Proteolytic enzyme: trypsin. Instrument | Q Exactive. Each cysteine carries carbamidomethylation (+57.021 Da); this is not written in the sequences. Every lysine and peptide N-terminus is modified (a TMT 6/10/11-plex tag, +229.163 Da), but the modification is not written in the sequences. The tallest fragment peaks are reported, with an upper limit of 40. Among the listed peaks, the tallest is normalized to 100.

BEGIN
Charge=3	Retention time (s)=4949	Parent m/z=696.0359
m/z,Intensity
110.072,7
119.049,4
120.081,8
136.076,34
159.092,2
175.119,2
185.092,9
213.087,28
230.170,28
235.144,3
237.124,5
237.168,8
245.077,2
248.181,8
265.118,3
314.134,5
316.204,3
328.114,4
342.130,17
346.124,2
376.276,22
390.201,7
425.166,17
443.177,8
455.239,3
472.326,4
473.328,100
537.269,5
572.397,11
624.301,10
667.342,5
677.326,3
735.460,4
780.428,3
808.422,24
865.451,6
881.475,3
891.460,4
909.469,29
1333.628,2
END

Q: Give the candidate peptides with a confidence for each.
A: CFSALTPDETYVPK
Chance of being right: 99%

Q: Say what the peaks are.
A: 376.28 (y1); 473.33 (y2); 237.17 (y2++); 572.40 (y3); 735.46 (y4); 390.20 (b1); 537.27 (b2); 624.30 (b3); 808.42 (b5); 909.47 (b6); 677.33 (b4-H2O); 891.46 (b6-H2O); 1333.63 (b10-H2O); 780.43 (a5); 881.48 (a6); 185.09 (internal PD-CO); 213.09 (internal PD); 237.12 (internal TY-CO); 245.08 (internal DE); 265.12 (internal TY); 314.13 (internal TPD); 328.11 (internal DET-H2O); 342.13 (internal PDE); 346.12 (internal DET); 443.18 (internal TPDE); 120.08 (immonium F); 136.08 (immonium Y); 230.17 (whole tag)

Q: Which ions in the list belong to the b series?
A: b1, b2, b3, b5 and b6.

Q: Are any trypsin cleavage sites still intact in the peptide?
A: No site was missed.